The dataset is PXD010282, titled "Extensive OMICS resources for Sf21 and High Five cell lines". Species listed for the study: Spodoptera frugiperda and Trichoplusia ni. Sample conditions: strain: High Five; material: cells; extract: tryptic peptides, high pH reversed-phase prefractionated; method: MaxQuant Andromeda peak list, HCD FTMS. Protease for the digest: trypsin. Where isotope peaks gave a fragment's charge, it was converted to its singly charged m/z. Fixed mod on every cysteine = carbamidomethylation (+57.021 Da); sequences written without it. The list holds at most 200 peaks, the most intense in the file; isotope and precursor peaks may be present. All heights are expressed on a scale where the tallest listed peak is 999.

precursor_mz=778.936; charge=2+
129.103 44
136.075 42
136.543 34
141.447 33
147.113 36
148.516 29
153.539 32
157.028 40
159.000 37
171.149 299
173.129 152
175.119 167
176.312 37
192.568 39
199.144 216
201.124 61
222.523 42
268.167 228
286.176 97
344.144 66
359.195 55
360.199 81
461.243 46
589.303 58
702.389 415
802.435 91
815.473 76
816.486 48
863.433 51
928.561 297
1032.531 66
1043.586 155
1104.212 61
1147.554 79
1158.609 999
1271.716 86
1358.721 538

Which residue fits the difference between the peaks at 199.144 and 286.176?
The two peaks differ by 87.032; this matches serine (S), residue mass 87.032.

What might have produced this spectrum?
{"VVSLN(deam)DLILQTGQR": "99%"}

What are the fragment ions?
171.15 = a2 | 173.13 = int SL-CO | 175.12 = y1 | 199.14 = b2 | 201.12 = int SL | 268.17 = b3-H2O | 286.18 = b3 | 344.14 = int LN(deam)D | 360.20 = y3 | 461.24 = y4 | 589.30 = y5 | 702.39 = y6 | 815.47 = y7 | 928.56 = y8 | 1043.59 = y9 | 1158.61 = y10 | 1358.72 = y12

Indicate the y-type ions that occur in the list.
y1, y3, y4, y5, y6, y7, y8, y9, y10 and y12.

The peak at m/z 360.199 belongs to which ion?
You are looking at y3 at m/z 360.199, which corresponds to the last 3 residues (GQR), charge 1+.

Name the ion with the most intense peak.
m/z 1158.609: y10, the last 10 residues (NDLILQTGQR), charge 1+.